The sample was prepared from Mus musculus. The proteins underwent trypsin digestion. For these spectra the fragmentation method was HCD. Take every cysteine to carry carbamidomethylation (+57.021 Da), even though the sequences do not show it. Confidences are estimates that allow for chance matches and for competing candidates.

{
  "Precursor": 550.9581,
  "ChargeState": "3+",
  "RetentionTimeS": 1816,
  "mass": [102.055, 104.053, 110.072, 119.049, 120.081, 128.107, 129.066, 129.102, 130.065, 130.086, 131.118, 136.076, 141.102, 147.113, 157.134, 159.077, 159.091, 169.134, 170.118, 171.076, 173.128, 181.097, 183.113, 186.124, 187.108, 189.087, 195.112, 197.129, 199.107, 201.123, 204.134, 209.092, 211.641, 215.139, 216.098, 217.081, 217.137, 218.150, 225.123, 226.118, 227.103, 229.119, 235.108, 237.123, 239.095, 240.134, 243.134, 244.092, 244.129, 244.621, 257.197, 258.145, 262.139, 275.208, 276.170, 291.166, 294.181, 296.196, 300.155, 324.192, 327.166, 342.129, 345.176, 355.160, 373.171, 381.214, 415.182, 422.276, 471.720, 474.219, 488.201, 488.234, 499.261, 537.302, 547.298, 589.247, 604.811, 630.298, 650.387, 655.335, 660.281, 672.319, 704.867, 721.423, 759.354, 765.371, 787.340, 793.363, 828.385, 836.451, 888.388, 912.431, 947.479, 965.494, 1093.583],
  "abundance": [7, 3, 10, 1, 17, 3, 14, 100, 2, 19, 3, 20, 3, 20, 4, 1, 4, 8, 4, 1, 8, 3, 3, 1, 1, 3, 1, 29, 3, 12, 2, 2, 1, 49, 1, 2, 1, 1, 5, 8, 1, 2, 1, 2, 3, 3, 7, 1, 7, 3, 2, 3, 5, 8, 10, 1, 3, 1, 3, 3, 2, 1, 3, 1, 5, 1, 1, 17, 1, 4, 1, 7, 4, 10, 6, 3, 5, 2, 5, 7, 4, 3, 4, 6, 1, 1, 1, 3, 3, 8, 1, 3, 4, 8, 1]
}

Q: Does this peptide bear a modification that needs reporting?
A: No, nothing to report.

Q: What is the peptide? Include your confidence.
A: EIVTDKEDALDFKK (firm)

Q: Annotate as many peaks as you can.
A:
147.113 → y1
275.208 → y2
422.276 → y3
211.641 → y3²⁺
537.302 → y4
650.387 → y5
721.423 → y6
836.451 → y7
965.494 → y8
1093.583 → y9
547.298 → y9²⁺
604.811 → y10²⁺
655.335 → y11²⁺
704.867 → y12²⁺
243.134 → b2
129.102 → y1-H2O
130.086 → y1-NH3
257.197 → y2-H2O
947.479 → y8-H2O
225.123 → b2-H2O
324.192 → b3-H2O
912.431 → b8-H2O
102.055 → a1
215.139 → a2
300.155 → int DAL
327.166 → int TDK-H2O
345.176 → int TDK
355.160 → int DKE-H2O
373.171 → int DKE
415.182 → int DALD
474.219 → int TDKE
488.201 → int DKED
120.081 → imm(F)

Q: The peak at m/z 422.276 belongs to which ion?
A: Peak at m/z 422.276, assigned y3: the last 3 residues (FKK), charge 1+.